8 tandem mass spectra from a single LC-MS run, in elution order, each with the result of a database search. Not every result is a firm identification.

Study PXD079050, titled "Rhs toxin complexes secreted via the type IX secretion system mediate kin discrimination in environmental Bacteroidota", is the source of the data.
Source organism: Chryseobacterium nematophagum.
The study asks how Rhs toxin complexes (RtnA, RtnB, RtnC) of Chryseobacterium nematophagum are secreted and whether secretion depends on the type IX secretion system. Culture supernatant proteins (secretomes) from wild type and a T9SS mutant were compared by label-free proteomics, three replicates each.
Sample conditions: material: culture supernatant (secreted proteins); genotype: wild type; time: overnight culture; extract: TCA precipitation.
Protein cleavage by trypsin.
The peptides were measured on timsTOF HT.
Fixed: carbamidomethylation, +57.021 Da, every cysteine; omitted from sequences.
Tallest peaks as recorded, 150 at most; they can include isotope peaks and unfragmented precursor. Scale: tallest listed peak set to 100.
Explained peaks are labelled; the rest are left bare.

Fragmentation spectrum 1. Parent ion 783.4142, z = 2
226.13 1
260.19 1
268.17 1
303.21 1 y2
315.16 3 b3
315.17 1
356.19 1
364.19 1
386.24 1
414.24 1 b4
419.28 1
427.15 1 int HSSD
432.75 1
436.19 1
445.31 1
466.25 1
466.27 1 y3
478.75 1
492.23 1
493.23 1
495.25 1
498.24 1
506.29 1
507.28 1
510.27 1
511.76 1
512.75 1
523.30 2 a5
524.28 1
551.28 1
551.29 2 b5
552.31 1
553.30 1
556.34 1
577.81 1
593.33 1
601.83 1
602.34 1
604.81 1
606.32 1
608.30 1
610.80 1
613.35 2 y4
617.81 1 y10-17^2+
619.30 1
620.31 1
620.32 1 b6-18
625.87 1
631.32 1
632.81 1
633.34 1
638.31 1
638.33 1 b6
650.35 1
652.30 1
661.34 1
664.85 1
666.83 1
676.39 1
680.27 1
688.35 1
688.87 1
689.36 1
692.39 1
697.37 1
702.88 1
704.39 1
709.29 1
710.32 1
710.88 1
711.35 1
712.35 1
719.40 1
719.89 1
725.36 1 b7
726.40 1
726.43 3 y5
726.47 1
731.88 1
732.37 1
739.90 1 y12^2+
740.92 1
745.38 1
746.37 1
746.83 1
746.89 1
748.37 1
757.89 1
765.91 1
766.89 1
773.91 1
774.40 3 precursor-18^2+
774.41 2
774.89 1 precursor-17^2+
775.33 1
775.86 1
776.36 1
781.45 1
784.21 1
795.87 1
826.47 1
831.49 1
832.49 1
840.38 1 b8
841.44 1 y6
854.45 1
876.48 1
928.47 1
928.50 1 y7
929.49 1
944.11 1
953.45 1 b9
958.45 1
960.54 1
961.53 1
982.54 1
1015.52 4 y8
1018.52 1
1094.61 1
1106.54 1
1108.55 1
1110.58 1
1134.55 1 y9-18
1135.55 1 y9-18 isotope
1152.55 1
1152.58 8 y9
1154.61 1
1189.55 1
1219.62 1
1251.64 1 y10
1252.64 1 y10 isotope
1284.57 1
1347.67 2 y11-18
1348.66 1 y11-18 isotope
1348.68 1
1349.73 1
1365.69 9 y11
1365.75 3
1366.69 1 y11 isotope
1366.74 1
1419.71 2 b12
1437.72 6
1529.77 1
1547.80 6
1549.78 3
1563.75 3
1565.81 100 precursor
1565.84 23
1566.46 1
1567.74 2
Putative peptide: SINVHSSDIFYRK - confident, 99%
Error: +9.0 ppm
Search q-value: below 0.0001
Organism: Chryseobacterium nematophagum
Likely also present: SIYELEKEEGKLK/2 at m/z 783.42, with b3 364.19, y4 445.31, b4 493.23, y8 960.54

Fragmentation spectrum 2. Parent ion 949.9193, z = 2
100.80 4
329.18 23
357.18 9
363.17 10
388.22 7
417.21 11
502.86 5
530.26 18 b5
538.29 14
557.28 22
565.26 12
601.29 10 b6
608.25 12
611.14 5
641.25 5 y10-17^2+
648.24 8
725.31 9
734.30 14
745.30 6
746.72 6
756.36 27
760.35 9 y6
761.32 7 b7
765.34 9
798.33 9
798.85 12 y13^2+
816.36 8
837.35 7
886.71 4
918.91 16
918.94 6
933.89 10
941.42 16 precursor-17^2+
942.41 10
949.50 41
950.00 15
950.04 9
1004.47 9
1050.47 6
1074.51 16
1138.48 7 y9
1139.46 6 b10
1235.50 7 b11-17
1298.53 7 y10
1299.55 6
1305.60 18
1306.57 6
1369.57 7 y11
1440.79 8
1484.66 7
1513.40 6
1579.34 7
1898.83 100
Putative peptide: SSQINACAFCLDM(ox)HTK - fairly confident, 90%
Error: +6.3 ppm
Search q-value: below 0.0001

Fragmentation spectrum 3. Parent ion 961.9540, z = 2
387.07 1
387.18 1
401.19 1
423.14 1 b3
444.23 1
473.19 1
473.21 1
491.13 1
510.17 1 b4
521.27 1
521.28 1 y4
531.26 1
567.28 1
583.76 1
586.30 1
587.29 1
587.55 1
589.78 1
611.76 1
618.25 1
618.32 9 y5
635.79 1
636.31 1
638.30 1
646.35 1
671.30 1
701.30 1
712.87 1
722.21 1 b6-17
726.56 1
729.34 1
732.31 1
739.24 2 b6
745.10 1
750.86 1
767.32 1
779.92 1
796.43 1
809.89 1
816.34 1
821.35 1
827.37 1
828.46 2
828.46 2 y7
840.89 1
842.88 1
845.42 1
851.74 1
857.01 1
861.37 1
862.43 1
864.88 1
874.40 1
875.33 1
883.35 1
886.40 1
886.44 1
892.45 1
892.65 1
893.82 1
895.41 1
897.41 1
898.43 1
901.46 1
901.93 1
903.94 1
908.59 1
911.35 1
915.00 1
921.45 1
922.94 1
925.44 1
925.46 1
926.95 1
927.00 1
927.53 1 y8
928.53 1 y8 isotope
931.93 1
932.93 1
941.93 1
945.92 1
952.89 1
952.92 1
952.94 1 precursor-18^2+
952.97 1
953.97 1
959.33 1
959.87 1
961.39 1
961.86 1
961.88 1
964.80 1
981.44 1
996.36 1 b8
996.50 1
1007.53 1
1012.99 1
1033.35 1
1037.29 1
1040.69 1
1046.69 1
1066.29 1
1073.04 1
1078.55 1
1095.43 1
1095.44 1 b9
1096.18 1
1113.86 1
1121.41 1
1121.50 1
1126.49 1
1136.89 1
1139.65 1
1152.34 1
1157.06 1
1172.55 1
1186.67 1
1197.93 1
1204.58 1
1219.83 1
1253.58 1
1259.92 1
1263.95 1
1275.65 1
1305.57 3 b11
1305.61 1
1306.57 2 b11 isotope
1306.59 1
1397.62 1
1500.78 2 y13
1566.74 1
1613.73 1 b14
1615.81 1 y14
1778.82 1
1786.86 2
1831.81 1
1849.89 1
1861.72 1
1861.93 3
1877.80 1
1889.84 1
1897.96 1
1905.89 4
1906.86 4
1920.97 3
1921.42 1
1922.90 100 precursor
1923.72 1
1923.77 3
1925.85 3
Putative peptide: CFDSNDKEVPIPPNYK - fairly confident, 90%
Error: +2.8 ppm
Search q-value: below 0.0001

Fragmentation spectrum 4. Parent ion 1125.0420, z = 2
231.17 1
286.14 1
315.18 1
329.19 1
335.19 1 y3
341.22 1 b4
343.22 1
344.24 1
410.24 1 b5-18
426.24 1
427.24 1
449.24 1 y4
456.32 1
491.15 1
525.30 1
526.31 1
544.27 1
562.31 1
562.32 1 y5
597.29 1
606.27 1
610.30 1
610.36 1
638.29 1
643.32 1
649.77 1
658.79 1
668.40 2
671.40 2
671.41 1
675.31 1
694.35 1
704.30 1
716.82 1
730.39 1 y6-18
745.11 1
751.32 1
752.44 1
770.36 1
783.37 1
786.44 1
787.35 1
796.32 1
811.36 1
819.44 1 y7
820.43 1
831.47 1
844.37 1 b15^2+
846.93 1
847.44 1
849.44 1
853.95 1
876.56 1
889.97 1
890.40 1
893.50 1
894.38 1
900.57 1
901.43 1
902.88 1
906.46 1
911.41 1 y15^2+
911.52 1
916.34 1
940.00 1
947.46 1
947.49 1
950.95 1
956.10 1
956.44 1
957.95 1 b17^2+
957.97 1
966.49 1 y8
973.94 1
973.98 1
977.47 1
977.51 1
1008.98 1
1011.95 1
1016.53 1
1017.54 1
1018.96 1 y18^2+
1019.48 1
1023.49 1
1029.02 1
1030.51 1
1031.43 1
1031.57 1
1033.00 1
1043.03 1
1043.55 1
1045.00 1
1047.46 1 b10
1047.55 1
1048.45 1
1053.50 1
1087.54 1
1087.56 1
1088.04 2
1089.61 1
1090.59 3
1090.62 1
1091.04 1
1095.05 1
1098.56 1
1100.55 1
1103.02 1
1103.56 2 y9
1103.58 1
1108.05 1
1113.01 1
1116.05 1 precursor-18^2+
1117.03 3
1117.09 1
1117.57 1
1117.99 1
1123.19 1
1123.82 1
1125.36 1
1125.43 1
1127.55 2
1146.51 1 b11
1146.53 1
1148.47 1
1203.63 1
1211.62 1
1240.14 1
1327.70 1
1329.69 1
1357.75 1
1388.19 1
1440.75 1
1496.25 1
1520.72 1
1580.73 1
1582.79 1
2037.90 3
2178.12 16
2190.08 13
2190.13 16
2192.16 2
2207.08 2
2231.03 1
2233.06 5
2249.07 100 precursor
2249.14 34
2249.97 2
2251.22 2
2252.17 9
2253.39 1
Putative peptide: VIGASCDTNEVHFAWLNTSK - tentative, 60%; alternatively none of these - tentative, 40%

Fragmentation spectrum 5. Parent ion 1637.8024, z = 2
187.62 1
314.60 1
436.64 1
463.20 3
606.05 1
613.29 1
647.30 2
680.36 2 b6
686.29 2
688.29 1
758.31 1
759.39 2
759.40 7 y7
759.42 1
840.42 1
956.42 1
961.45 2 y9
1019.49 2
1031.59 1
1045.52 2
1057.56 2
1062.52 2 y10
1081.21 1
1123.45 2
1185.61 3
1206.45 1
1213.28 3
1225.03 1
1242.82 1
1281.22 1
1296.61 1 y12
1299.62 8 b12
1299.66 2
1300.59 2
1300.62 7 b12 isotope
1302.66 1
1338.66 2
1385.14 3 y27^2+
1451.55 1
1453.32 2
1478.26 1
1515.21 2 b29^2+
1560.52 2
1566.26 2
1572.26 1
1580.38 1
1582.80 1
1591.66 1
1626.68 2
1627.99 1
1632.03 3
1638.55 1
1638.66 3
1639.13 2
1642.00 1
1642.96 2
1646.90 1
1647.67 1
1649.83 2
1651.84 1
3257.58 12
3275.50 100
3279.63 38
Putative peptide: KYTISSYNVGADPANGVQIFSTSDGNNVEVK - fairly confident, 90%
Error: +3.4 ppm
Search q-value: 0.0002
Organism: Chryseobacterium nematophagum

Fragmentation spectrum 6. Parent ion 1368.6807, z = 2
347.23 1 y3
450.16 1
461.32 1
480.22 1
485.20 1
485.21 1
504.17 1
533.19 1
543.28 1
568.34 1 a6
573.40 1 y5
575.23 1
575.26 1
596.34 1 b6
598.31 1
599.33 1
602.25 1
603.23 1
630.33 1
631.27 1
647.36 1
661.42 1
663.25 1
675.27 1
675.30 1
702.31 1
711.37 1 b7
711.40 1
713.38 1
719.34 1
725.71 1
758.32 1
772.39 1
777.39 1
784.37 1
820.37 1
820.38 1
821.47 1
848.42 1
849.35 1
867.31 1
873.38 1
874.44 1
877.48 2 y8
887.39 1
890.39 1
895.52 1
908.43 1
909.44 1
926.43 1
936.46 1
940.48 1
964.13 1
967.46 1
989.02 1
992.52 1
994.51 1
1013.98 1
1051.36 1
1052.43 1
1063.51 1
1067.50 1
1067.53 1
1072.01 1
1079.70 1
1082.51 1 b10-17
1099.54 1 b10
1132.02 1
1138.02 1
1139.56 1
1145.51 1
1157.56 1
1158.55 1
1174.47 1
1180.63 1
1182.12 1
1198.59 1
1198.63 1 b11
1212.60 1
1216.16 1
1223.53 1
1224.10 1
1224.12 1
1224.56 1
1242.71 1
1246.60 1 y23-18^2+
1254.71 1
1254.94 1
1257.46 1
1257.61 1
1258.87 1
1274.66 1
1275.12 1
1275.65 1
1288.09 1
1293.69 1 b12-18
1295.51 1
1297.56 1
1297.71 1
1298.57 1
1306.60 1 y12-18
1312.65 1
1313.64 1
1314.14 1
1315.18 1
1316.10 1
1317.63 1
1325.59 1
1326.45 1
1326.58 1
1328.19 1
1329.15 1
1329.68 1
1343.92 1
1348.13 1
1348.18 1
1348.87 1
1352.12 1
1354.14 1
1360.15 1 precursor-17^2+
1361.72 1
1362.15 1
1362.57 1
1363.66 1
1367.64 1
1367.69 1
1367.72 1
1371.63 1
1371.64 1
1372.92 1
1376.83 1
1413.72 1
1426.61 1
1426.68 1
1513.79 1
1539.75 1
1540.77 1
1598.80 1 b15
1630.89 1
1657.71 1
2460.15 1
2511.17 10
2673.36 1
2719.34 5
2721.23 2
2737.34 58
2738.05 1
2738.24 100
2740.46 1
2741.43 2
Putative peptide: LLPTGNDPQYVLTGEM(ox)NGCSLIVTK - tentative, 60%; alternatively none of these - tentative, 40%
Likely also present: YDANGVVTFDTQDTGFVHSSYGMVK/2 at m/z 1369.63, with b7 719.34, b8 820.38, y8 908.43, b13 1426.61, y23 2460.15

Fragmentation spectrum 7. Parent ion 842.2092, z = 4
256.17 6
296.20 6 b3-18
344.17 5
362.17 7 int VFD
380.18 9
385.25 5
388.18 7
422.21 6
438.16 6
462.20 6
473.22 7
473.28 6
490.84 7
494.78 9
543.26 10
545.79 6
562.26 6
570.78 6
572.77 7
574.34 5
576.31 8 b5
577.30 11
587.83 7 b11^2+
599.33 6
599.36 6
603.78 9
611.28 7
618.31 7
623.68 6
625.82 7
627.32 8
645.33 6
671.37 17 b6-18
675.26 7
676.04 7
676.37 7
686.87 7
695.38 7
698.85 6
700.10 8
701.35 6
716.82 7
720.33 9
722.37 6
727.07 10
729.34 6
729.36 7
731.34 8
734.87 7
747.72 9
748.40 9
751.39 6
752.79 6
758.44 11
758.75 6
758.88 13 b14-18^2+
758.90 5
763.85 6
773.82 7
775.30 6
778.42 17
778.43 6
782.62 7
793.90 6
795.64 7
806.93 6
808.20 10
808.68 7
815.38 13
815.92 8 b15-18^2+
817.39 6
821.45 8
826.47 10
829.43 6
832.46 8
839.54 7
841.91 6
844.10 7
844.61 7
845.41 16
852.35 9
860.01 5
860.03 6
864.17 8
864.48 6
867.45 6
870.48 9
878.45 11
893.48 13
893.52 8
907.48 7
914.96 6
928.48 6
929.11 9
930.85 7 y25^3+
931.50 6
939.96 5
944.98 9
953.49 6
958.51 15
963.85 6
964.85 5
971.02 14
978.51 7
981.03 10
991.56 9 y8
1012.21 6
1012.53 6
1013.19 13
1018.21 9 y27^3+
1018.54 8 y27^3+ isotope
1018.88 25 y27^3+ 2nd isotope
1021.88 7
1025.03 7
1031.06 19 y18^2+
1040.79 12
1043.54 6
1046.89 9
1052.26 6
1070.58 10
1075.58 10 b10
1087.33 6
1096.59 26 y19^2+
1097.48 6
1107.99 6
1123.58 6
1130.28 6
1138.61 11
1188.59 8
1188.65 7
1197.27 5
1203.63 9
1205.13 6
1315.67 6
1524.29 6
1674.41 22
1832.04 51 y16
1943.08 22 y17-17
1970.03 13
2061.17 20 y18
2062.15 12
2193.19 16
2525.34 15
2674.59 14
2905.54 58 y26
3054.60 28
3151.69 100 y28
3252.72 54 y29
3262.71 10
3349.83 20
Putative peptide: LTVFDISGKNVMTQNVTVKEGIVNQQVYLK - fairly confident, 90%
Error: +0.4 ppm
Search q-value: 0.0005
Organism: Chryseobacterium nematophagum

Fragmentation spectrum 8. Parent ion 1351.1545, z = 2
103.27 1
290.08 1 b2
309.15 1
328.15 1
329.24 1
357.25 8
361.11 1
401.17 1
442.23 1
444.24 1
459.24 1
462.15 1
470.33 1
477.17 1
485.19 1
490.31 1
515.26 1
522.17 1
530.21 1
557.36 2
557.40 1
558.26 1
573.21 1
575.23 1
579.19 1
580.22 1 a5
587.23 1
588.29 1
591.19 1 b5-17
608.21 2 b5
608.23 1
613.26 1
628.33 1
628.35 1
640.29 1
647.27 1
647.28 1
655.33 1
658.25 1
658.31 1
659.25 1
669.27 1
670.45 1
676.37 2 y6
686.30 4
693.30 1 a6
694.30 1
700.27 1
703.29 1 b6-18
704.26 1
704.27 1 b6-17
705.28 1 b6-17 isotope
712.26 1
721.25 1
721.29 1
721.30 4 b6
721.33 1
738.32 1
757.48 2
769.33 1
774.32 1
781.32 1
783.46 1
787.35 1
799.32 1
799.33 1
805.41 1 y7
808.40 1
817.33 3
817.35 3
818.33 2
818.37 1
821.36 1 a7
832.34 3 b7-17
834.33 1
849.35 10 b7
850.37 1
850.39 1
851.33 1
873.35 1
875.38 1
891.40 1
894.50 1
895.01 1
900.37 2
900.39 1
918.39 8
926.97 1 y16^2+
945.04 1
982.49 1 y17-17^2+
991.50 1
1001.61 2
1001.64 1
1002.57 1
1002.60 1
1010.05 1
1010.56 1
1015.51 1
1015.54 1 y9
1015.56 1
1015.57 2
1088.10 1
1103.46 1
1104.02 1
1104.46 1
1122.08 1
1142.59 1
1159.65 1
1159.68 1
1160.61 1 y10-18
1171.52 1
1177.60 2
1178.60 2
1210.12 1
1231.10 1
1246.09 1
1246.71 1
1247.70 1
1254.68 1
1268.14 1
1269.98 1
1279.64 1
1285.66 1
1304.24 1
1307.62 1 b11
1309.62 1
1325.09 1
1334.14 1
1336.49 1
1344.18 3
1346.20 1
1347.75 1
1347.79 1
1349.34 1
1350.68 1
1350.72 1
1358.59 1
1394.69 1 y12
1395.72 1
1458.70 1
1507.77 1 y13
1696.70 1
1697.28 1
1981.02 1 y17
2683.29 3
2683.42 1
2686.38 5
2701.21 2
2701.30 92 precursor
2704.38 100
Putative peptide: CEGNFIQPTFITDYPIEMSPLTK - fairly confident, 90%
Error: +4.8 ppm
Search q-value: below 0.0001
Organism: Chryseobacterium nematophagum